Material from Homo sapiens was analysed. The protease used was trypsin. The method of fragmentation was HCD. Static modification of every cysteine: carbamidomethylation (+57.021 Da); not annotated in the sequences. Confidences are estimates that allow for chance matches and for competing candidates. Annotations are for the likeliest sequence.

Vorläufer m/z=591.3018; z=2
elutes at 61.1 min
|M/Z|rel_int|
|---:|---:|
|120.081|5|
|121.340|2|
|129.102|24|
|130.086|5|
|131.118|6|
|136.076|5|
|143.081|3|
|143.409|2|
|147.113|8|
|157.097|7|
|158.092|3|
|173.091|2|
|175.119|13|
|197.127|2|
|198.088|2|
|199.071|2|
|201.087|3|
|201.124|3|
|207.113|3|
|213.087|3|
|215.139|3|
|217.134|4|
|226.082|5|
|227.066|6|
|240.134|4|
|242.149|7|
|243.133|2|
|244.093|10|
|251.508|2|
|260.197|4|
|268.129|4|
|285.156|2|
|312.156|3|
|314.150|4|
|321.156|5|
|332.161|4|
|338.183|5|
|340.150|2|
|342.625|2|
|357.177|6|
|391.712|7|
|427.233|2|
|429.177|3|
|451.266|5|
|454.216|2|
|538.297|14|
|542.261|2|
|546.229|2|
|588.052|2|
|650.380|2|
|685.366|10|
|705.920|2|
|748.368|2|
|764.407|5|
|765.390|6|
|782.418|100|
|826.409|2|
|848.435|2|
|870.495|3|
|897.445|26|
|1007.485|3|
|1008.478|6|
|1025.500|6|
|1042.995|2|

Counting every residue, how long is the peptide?
9 residues long.

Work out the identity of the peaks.
175.119 is y1; 338.183 is y2; 451.266 is y3; 538.297 is y4; 685.366 is y5; 782.418 is y6; 391.712 is y6²⁺; 897.445 is y7; 1025.500 is y8; 157.097 is b1; 285.156 is b2; 1007.485 is b8; 158.092 is y1-NH3; 321.156 is y2-NH3; 764.407 is y6-H2O; 765.390 is y6-NH3; 1008.478 is y8-NH3; 268.129 is b2-NH3; 826.409 is b7-H2O; 129.102 is a1; 201.124 is int(SL); 213.087 is int(DP); 244.093 is int(QD); 314.150 is int(PFS-H2O); 332.161 is int(PFS); 120.081 is immonium F; 136.076 is immonium Y

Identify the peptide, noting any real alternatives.
[Carbamyl]-LQDPFSLYR, probability 99%

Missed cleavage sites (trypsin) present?
Zero missed sites.

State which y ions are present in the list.
y1, y2, y3, y4, y5, y6, y7 and y8.